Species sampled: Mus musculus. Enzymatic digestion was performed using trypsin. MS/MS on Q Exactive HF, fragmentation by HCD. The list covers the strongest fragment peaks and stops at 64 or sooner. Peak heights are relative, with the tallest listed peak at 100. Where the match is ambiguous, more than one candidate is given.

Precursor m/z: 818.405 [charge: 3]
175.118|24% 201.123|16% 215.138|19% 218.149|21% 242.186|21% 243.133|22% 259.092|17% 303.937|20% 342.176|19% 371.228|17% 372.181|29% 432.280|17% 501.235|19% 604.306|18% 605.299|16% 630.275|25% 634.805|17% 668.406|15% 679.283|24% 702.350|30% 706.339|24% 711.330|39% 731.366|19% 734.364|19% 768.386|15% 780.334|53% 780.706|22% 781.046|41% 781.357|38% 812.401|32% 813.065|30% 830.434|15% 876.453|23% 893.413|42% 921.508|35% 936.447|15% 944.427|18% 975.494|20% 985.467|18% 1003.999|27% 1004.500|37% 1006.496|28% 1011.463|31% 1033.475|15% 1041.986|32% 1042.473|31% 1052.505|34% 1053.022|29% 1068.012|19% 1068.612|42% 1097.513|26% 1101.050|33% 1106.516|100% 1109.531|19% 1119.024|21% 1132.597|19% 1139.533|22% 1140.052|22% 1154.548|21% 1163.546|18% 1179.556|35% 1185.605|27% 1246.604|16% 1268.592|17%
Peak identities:
201.123,y(2)-NH3
218.149,y(2)
242.186,b(2)
371.228,b(3)
432.280,y(4)
634.805,y(11)++
768.386,y(7)
780.706,y(20)+++
781.046,y(20)+++ 13C
812.401,parent-H2O+++
1011.463,b(17)++
1033.475,y(18)-NH3++
1041.986,y(18)++
1068.012,b(18)++
1097.513,y(19)-H2O++
1106.516,y(19)++
1109.531,b(19)-H2O++
1185.605,b(10)
1268.592,y(11)
What it could be: {"IKELTERAEDEEEINAELTAK + a sodium ion in place of a proton (+21.982 Da) (site open)": "uncertain"}
Measured neutral mass: 2452.193 Da